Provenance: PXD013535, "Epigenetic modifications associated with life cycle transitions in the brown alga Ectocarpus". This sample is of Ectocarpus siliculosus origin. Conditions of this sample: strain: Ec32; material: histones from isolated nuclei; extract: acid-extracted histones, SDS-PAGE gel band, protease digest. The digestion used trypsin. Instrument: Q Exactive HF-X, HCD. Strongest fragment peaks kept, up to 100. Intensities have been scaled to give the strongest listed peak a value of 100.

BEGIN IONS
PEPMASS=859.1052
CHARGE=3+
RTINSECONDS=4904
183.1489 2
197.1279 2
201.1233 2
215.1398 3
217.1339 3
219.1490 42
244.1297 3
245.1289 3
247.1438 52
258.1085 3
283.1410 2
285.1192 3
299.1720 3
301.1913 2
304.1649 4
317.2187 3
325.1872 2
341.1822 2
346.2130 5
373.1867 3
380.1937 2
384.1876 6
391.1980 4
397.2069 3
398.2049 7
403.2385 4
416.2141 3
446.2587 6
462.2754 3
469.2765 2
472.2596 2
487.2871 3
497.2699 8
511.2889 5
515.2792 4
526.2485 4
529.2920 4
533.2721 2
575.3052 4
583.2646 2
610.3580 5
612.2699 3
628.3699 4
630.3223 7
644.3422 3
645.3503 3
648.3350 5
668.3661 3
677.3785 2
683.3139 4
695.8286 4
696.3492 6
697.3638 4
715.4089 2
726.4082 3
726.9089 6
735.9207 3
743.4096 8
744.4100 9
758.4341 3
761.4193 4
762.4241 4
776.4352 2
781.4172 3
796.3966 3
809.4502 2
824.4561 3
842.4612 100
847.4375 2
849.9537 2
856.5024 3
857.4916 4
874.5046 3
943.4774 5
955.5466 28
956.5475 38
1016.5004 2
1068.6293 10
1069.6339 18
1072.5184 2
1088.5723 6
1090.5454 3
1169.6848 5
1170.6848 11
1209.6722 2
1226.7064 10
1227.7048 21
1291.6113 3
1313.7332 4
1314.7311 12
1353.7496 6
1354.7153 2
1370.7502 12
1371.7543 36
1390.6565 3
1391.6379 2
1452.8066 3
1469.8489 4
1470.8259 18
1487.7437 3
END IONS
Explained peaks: a2 = 215.1398, y5 = 612.2699, y6 = 683.3139, b6 = 758.4341, y7 = 796.3966, y8 = 943.4774, y9-18 = 1072.5184, b9 = 1088.5723, y9 = 1090.5454, y11 = 1291.6113, b12-17 = 1354.7153, y12 = 1390.6565, y13 = 1487.7437
Peptide call: ELYRPVQTTPVSNFFLAGC(cam)FTK (90%)
Mods: carbamidomethylation on C19
Elemental formula: C119H179N29O33S
Precursor error: -0.1 ppm
Share of listed intensity explained: 6%
Cleavages seen: 9 of 21
From protein: Amine oxidase (PDS, D8LPN3)
Protein's organism: Ectocarpus siliculosus
Apparently also in the isolation window: FVVGSGTIIPGLEEGIK (2+, m/z 858.48): b2 = 247.1438, y3 = 317.2187, b3 = 346.2130, y4 = 446.2587, y5 = 575.3052, b7 = 648.3350, b8 = 761.4193, y8 = 842.4612, b9 = 874.5046, y9 = 955.5466, y10 = 1068.6293, y13 = 1313.7332, y14 = 1370.7502